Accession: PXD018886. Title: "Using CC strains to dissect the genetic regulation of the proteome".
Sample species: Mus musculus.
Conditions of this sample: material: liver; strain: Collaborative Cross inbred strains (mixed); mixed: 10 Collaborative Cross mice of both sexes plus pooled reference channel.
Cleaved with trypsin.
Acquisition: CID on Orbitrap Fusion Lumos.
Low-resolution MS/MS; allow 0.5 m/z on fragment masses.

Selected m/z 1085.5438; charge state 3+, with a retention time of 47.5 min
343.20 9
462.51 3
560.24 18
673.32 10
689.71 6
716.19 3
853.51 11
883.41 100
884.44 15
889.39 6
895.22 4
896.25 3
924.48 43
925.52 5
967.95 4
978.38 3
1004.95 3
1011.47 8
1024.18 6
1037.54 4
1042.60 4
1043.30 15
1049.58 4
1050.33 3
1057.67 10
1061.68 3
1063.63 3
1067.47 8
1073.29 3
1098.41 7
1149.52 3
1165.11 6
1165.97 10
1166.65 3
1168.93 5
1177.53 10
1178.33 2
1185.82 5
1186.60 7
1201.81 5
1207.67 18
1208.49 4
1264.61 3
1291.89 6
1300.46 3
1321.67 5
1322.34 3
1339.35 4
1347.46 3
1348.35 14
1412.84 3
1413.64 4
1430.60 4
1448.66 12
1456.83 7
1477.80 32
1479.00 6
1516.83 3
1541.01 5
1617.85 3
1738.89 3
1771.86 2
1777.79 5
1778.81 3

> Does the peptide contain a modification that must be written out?
Yes: a TMT 6/10/11-plex tag on the N-terminus and carbamidomethylation on C14.

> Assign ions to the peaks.
m/z 343.20: b1
m/z 560.24: y4
m/z 673.32: y5
m/z 853.51: b6
m/z 883.41: y7
m/z 884.44: y7 M+1
m/z 889.39: y15++
m/z 924.48: b7
m/z 925.52: b7 M+1
m/z 1011.47: y8
m/z 1098.41: y9
m/z 1165.97: y21++
m/z 1177.53: b21-H2O++
m/z 1186.60: b21++
m/z 1201.81: y22++
m/z 1207.67: b10
m/z 1208.49: b10 M+1
m/z 1300.46: y11
m/z 1321.67: b11
m/z 1348.35: b24++
m/z 1412.84: b25++
m/z 1448.66: y27-NH3++
m/z 1456.83: y27++
m/z 1477.80: b13
m/z 1516.83: y13
m/z 1617.85: y14
m/z 1738.89: b15
m/z 1777.79: y15
m/z 1778.81: y15 M+1

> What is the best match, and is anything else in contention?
{"[+229.1629]-LPPSTQAPSVNGVC[+57.0215]TDTDSSQPLLEQQR": 0.99}

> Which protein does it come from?
Spectrin beta chain (Sptbn2, Q68FG2), residues 2130 to 2157.